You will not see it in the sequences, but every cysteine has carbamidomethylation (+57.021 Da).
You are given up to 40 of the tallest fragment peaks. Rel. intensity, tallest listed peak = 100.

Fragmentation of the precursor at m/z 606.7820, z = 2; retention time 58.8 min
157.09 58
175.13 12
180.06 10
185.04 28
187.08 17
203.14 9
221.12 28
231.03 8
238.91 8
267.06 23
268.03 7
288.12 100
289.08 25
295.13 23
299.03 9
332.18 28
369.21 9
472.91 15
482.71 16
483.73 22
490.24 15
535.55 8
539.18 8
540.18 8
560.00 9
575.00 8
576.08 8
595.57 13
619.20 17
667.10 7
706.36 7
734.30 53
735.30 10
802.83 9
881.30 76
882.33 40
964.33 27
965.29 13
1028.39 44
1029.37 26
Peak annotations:
m/z 175.13: y1 +R
m/z 288.12: y2 +I
m/z 490.24: y4 +SD
m/z 619.20: y5 +E
m/z 734.30: y6 +D
m/z 881.30: y7 +F
m/z 1028.39: y8 +M[Oxidation]
m/z 185.04: b2 +AI
m/z 332.18: b3 +M[Oxidation]
m/z 576.08: b5-H2O
m/z 157.09: a2 or y1-H2O
m/z 735.30: y6 13C
m/z 882.33: y7 13C
m/z 1029.37: y8 13C
Rank 1: AIM[Oxidation]FDESDIR
ID confidence: 99%
Modifications: oxidation on M3
Formula: C51H81N13O19S
Error: +0.2 ppm
Matched intensity: 60%
Bonds covered: 7 of 9
From protein: DNA gyrase subunit A (gyrA, D6GSU6)
Location: 669-678
Species: Filifactor alocis

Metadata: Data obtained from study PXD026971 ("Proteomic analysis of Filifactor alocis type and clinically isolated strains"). Sample organism: Filifactor alocis. Recorded for this sample: material: cells; medium: fastidious anaerobe agar; time: 3 days; extract: tryptic digest (PreOmics iST). Enzymatic digestion was performed using trypsin. The spectra come from Orbitrap Fusion, and fragmentation was by HCD. Fragment tolerance: 0.5 m/z.